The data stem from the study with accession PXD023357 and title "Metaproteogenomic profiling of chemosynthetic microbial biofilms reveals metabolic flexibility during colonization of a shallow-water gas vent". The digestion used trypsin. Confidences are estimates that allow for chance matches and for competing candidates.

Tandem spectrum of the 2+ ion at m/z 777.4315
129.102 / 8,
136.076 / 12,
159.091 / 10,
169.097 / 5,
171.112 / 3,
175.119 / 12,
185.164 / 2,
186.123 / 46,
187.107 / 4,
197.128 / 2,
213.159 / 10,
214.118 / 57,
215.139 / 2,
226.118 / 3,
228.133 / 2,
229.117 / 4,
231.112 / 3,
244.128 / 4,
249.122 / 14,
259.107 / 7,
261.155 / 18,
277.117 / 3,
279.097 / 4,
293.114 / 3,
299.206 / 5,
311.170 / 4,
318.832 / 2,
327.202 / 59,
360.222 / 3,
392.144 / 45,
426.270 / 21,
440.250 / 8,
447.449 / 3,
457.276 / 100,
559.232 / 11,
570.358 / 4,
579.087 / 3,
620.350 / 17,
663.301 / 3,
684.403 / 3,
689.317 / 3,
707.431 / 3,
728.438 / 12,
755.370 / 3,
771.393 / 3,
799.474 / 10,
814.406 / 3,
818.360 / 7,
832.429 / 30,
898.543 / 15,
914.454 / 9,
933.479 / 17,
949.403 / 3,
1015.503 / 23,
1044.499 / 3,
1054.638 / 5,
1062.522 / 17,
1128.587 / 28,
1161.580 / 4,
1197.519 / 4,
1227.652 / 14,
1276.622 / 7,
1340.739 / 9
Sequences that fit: {"NVLVITDDNIPVNK": "near certain, 99%"}
Modified residues: none
Precursor error: +1.5 ppm
Bonds covered: 10 of 13
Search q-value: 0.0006
Precursor neutral mass: 1552.848 Da
Matched peaks:
129.102 / 8 y1-H2O+,
136.076 / 12 unassigned,
159.091 / 10 unassigned,
169.097 / 5 unassigned,
171.112 / 3 unassigned,
175.119 / 12 unassigned,
185.164 / 2 internal VL-CO,
186.123 / 46 a2+,
187.107 / 4 unassigned,
197.128 / 2 internal PV,
213.159 / 10 internal VL,
214.118 / 57 b2+,
215.139 / 2 internal IT,
226.118 / 3 unassigned,
228.133 / 2 internal NI,
229.117 / 4 unassigned,
231.112 / 3 unassigned,
244.128 / 4 y2-NH3+,
249.122 / 14 unassigned,
259.107 / 7 unassigned,
261.155 / 18 y2+,
277.117 / 3 unassigned,
279.097 / 4 unassigned,
293.114 / 3 unassigned,
299.206 / 5 a3+,
311.170 / 4 internal PVN,
318.832 / 2 unassigned,
327.202 / 59 b3+,
360.222 / 3 y3+,
392.144 / 45 unassigned,
426.270 / 21 b4+,
440.250 / 8 y4-NH3+,
447.449 / 3 unassigned,
457.276 / 100 y4+,
559.232 / 11 unassigned,
570.358 / 4 y5+,
579.087 / 3 unassigned,
620.350 / 17 unassigned,
663.301 / 3 unassigned,
684.403 / 3 y6+,
689.317 / 3 unassigned,
707.431 / 3 unassigned,
728.438 / 12 unassigned,
755.370 / 3 unassigned,
771.393 / 3 unassigned,
799.474 / 10 unassigned,
814.406 / 3 unassigned,
818.360 / 7 unassigned,
832.429 / 30 unassigned,
898.543 / 15 unassigned,
914.454 / 9 y8+,
933.479 / 17 unassigned,
949.403 / 3 unassigned,
1015.503 / 23 y9+,
1044.499 / 3 unassigned,
1054.638 / 5 unassigned,
1062.522 / 17 unassigned,
1128.587 / 28 y10+,
1161.580 / 4 unassigned,
1197.519 / 4 unassigned,
1227.652 / 14 y11+,
1276.622 / 7 unassigned,
1340.739 / 9 y12+